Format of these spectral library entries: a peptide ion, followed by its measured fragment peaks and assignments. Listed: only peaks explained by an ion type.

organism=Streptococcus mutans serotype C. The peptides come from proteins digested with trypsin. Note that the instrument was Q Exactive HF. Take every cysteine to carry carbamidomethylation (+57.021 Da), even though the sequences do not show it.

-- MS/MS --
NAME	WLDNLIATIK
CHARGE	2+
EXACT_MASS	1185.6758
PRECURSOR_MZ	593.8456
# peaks
84.081 [31] "imm K-NH3"
86.097 [100] "imm L/I"
129.102 [27] "y1-H2O"
130.085 [8] "y1-NH3"
147.113 [26] "y1"
159.091 [91] "imm W"
230.076 [9] "int(DN)"
260.195 [9] "y2"
272.175 [81] "a2"
343.162 [36] "int(LDN)"
361.242 [25] "y3"
414.273 [9] "y4-H2O"
432.281 [33] "y4"
456.243 [19] "int(LDNL)"
545.363 [19] "y5"
658.451 [9] "y6"
772.494 [12] "y7"
887.517 [60] "y8"
1000.602 [33] "y9"
Confidence: firm

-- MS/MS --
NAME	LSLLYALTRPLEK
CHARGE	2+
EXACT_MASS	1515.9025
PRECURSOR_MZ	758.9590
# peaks
129.102 [6] "y1-H2O"
130.086 [3] "y1-NH3"
136.076 [10] "imm Y"
147.113 [7] "y1"
173.128 [7] "a2"
183.112 [5] "b2-H2O"
199.181 [6] "int(LL-CO)"
201.123 [21] "b2"
227.175 [5] "int(LL)"
249.160 [6] "int(LY-CO)"
258.146 [4] "y2-H2O"
277.155 [6] "int(LY)"
296.196 [65] "b3-H2O"
314.207 [34] "b3"
348.192 [4] "int(LYA)"
399.295 [8] "a4"
427.290 [8] "b4"
486.292 [13] "y4"
545.816 [8] "y9(2+)"
602.358 [7] "y10(2+)"
642.395 [8] "y5"
643.387 [3] "b6-H2O"
658.897 [5] "y11(2+)"
702.414 [4] "y12(2+)"
743.441 [27] "y6"
856.524 [33] "y7"
927.561 [71] "y8"
1031.624 [8] "b9"
1072.604 [3] "y9-H2O"
1073.598 [4] "y9-NH3"
1090.624 [100] "y9"
1203.708 [30] "y10"
1316.798 [6] "y11"
1370.798 [5] "b12"
Confidence: firm

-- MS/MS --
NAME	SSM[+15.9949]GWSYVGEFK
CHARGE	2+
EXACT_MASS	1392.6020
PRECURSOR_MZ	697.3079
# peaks
120.081 [25] "imm F"
129.102 [60] "y1-H2O"
136.075 [37] "imm Y"
159.091 [25] "imm W"
294.182 [55] "y2"
480.245 [73] "y4"
579.311 [31] "y5"
742.378 [27] "y6"
829.405 [100] "y7"
1072.499 [72] "y9"
Confidence: firm